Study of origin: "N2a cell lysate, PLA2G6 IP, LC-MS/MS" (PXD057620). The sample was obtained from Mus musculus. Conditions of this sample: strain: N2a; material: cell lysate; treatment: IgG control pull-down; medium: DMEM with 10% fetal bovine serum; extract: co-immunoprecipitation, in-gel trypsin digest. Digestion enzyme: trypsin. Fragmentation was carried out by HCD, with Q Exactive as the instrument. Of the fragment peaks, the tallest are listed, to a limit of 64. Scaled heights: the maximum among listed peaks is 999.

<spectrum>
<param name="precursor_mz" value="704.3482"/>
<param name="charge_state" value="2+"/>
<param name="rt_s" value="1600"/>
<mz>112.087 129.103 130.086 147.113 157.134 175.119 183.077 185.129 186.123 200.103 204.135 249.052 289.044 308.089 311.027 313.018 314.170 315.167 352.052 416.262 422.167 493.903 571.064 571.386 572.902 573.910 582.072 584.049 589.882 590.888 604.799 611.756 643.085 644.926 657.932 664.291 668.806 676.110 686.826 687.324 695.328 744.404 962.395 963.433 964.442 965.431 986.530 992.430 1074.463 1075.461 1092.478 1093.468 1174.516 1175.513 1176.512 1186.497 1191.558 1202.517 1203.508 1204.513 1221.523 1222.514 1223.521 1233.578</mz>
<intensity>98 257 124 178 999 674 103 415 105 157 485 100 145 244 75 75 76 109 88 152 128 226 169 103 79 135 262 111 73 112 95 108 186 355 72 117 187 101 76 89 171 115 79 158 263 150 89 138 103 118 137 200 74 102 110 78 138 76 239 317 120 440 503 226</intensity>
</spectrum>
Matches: no peptide assigned
Measured neutral mass: 1406.682 Da